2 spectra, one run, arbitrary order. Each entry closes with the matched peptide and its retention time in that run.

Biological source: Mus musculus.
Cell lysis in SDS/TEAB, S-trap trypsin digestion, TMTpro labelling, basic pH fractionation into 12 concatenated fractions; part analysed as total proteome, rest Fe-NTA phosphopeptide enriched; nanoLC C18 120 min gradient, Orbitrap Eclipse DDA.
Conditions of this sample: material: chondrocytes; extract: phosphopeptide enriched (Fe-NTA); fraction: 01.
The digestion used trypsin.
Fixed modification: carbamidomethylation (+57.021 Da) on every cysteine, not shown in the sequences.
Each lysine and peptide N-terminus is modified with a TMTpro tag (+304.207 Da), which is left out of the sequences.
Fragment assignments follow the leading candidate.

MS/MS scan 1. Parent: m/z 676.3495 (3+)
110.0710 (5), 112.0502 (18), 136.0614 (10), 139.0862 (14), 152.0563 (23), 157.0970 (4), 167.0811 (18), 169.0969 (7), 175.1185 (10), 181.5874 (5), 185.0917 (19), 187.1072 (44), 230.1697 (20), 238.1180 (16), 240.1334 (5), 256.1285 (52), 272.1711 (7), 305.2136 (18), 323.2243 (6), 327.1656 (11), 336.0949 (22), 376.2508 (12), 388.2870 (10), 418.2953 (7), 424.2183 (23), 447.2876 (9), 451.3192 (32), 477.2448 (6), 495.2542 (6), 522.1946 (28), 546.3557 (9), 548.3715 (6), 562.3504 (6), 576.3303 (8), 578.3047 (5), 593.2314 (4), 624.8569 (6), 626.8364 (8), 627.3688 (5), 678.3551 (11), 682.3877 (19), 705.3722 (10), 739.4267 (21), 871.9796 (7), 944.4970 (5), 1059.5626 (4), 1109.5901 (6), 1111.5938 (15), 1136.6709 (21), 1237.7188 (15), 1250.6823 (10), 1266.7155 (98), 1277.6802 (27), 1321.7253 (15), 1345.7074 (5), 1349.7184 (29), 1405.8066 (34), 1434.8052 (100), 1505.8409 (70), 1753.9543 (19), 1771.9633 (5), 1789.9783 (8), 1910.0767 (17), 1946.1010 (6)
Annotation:
| m/z | ion |
|---|---|
| 169.0969 | y2-H2O |
| 187.1072 | y2 |
| 240.1334 | internal-PAA |
| 256.1285 | y3-H3PO4 |
| 305.2136 | cleaved tag |
| 327.1656 | y4-H3PO4 |
| 336.0949 | y3-H2O |
| 376.2508 | b1 |
| 424.2183 | y5-H3PO4 |
| 447.2876 | b2 |
| 495.2542 | y6-H3PO4 |
| 522.1946 | y5 |
| 562.3504 | internal-EK |
| 576.3303 | b3 |
| 593.2314 | y6 |
| 624.8569 | b6-H2O^2+ |
| 682.3877 | b7^2+ |
| 705.3722 | b4 |
| 871.9796 | b12-H3PO4^2+ |
| 1266.7155 | b6 |
| 1434.8052 | b8 |
| 1505.8409 | b9 |
Best match: AAEEKEPAAPAS[Phospho]PA
P(correct): 99%
Next best: none
Recorded at 53.8 min

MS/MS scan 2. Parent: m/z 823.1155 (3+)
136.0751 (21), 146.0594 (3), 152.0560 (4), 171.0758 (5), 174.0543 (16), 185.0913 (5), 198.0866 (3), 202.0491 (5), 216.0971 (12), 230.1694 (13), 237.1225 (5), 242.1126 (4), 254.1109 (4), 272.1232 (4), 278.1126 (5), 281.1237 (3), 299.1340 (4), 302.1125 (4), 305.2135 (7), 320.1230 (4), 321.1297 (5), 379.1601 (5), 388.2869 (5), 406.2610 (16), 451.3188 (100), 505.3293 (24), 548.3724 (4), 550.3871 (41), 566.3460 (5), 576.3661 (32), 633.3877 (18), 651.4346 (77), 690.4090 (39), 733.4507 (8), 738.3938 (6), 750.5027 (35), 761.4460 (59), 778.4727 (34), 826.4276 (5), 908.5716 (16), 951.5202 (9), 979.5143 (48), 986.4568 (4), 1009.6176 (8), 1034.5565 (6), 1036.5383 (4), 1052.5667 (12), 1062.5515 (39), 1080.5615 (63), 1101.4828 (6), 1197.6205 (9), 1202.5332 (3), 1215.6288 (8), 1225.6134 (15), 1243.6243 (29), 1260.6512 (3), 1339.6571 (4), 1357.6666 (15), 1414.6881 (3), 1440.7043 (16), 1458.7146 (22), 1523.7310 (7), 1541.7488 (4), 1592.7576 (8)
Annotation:
| m/z | ion |
|---|---|
| 136.0751 | imm(Y) |
| 198.0866 | internal-NT-H2O |
| 216.0971 | internal-NT |
| 278.1126 | internal-YN |
| 302.1125 | internal-W[Dioxidation]T-H2O |
| 305.2135 | cleaved tag |
| 320.1230 | internal-W[Dioxidation]T |
| 379.1601 | internal-TYN |
| 406.2610 | b1 |
| 451.3188 | y1 |
| 505.3293 | b2 |
| 548.3724 | a3 |
| 550.3871 | y2 |
| 576.3661 | b3 |
| 633.3877 | b4 |
| 651.4346 | y3 |
| 690.4090 | b5 |
| 733.4507 | a6 |
| 750.5027 | y4 |
| 761.4460 | b6 |
| 908.5716 | y6 |
| 951.5202 | a7 |
| 979.5143 | b7 |
| 1009.6176 | y7 |
| 1052.5667 | a8 |
| 1062.5515 | b8-H2O |
| 1080.5615 | b8 |
| 1215.6288 | a9 |
| 1225.6134 | b9-H2O |
| 1243.6243 | b9 |
| 1339.6571 | b10-H2O |
| 1357.6666 | b10 |
| 1440.7043 | b11-H2O |
| 1458.7146 | b11 |
| 1541.7488 | b12-H2O |
Best match: TVAGGAW[Dioxidation]TYNTTSAVTVK
P(correct): 90%
Next best: none
Recorded at 81.8 min